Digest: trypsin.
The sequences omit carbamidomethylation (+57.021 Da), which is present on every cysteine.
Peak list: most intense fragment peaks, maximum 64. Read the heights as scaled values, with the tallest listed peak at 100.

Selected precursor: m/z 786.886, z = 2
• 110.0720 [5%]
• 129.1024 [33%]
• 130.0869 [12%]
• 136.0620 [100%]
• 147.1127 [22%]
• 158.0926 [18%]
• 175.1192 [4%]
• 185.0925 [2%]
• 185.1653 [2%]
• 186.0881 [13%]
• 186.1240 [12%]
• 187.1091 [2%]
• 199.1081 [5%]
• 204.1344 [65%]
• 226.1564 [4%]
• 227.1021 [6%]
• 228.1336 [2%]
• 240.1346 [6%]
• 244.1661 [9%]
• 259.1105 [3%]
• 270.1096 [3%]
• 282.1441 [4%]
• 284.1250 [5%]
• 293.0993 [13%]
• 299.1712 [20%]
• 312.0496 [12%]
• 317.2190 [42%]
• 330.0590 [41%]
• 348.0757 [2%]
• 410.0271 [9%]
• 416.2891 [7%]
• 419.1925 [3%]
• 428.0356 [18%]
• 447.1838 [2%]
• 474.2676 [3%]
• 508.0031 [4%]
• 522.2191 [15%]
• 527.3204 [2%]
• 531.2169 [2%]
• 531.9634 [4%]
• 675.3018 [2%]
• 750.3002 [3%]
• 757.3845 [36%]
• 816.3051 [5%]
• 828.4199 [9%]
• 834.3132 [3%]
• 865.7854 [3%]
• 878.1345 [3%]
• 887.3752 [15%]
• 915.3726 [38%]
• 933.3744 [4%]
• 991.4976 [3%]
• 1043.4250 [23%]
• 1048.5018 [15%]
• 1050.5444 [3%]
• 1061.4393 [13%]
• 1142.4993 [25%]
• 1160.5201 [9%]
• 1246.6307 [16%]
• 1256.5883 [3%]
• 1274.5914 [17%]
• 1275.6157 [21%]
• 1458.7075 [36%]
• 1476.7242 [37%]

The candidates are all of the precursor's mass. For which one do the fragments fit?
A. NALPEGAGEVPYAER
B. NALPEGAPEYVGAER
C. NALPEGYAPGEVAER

Selected: C, NALPEGYAPGEVAER.

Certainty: 99%
Peak labels: 757.38: y7; 1458.71: y14; 299.17: b3; 158.09: a2; 1274.59: y12; 1048.50: y10; 186.09: b2; 828.42: y8; 1160.52: y11-NH3; 284.13: int PEG; 175.12: y1; 282.14: b3-NH3; 474.27: y4; 1256.59: y12-H2O; 991.50: y9; 447.18: int PEGY